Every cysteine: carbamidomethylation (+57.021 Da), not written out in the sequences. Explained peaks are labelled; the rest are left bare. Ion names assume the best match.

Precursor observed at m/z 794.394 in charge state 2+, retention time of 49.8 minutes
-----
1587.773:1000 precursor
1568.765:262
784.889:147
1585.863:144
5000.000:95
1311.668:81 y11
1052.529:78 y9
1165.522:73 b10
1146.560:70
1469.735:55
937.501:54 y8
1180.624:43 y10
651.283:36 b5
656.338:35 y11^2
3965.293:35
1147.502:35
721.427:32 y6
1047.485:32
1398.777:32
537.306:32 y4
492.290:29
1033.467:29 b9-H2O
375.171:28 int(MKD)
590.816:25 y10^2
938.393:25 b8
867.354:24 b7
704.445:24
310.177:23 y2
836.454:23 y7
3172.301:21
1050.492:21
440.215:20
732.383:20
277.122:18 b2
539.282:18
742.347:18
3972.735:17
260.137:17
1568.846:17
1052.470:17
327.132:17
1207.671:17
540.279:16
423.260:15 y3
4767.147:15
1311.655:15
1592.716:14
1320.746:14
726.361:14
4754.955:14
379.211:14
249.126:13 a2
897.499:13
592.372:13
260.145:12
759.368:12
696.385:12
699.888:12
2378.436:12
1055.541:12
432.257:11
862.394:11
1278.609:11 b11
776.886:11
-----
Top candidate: EFMKDTDAINLYK, confident
Modifications: none
Matched intensity: 54%
Bonds covered: 10 of 12

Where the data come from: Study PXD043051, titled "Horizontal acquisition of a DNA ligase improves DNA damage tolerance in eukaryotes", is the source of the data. Species sampled: Adineta vaga. Sample details: material: whole animal soluble protein extract. Cleavage enzyme: trypsin. The measurements were made on timsTOF Pro.